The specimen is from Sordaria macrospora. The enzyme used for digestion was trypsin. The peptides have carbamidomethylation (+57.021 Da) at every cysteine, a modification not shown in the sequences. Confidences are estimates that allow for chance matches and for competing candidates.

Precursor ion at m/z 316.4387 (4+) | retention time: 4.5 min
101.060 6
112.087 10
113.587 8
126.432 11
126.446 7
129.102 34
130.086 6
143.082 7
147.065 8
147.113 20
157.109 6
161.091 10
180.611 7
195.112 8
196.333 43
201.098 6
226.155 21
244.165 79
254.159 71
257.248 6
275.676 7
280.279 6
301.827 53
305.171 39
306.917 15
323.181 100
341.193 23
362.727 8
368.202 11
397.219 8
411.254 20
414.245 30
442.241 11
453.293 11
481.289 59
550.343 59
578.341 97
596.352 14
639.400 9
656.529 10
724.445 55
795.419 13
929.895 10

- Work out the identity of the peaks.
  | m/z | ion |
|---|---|
| 147.113 | y(1) |
| 244.165 | y(2) |
| 724.445 | y(7) |
| 362.727 | y(7) 2+ |
| 411.254 | y(8) 2+ |
| 254.159 | b(2) |
| 341.193 | b(3) |
| 442.241 | b(4) |
| 129.102 | y(1)-H2O |
| 130.086 | y(1)-NH3 |
| 226.155 | y(2)-H2O |
| 323.181 | b(3)-H2O |
| 414.245 | a(4) |
| 368.202 | int(PGGR) |
| 578.341 | int(PGGRPI) |
| 112.087 | imm. R-NH3 |

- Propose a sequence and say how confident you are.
  RPSTPGGRPIPK, probability 99%

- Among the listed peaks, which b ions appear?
  b2, b3 and b4.